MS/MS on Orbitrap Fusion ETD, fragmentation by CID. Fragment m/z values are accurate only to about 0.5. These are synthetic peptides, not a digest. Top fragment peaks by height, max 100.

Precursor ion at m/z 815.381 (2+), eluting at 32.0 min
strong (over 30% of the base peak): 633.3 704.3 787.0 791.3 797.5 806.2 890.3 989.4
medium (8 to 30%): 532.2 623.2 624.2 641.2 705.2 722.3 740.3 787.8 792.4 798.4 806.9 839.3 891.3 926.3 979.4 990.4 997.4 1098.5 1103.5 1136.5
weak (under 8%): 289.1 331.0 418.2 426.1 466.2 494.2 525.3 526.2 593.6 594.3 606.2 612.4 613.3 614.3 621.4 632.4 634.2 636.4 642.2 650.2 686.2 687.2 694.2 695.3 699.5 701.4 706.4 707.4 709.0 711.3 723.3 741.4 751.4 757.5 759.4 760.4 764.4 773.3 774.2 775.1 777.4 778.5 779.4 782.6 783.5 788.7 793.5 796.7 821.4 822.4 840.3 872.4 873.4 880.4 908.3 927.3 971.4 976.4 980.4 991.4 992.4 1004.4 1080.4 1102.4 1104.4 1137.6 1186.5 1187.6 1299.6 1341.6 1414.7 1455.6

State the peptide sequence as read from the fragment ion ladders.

Since the precursor at m/z 815.381 has charge 2+, its neutral mass is 1628.747 Da.

y-ion ladder, read starting at the C-terminus, from H2O plus a proton (19.018):
y2 289.1: +270.1 = possibly N + R
y3 418.2: +129.1 = E
y4 532.2: +114.0 = N
y5 633.3: +101.1 = T
y6 704.3: +71.0 = A
y7 791.3: +87.0 = S
y8 890.3: +99.0 = V
y9 989.4: +99.1 = V
y10 1136.5: +147.1 = F
y11 1299.6: +163.1 = Y
From the final y ion to the full peptide (MH+): 330.2 = residues not identified by this step

b series, N-terminal end first, starting from the mass of a proton (1.007):
b ion 331.0: +330.0 = residues not identified by this step
b ion 494.2: +163.2 = Y
b ion 641.2: +147.0 = F
b ion 740.3: +99.1 = V
b ion 839.3: +99.0 = V
b ion 926.3: +87.0 = S
b ion 997.4: +71.1 = A
b ion 1098.5: +101.1 = T
b ion 1341.6: +243.1 = possibly D + K/Q, or E + N, or G + W, or R + S
b ion 1455.6: +114.0 = N
Subtract the last b ion from the whole peptide (MH+, less water): 156.1 = R

These steps get as far as [gap 330.0]YFVVSATNENR, leaving the gaps open.

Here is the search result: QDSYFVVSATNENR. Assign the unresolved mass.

Gap 330.0 -> QDS (330.118)
Calculated mass 1628.743 Da; observed 1628.747 Da.

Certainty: confident, 99%
Fragment annotation:
- 791.3: y7
- 890.3: y8
- 806.2: p-H2O^2+
- 633.3: y5
- 989.4: y9
- 704.3: y6
- 740.3: b6
- 839.3: b7
- 1136.5: y10
- 792.4: y7 13C
- 722.3: b6-H2O
- 891.3: y8 13C
- 532.2: y4
- 926.3: b8
- 641.2: b5
- 997.4: b9
- 624.2: b5-NH3
- 705.2: y6 13C
- 990.4: y9 13C
- 623.2: b5-H2O
- 979.4: b9-H2O
- 1098.5: b10
- 1137.6: y10 13C
- 634.2: y5 13C
- 1299.6: y11
- 331.0: b3
- 494.2: b4
- 741.4: b6 13C
- 821.4: b7-H2O
- 1080.4: b10-H2O
- 687.2: y6-NH3
- 773.3: y7-H2O
- 908.3: b8-H2O
- 927.3: b8 13C
- 289.1: y2
- 650.2: y11^2+
- 466.2: a4
- 840.3: b7 13C
- 1455.6: b13
- 1341.6: b12
- 873.4: y8-NH3
- 642.2: b5 13C
- 418.2: y3
- 971.4: y9-H2O
- 872.4: y8-H2O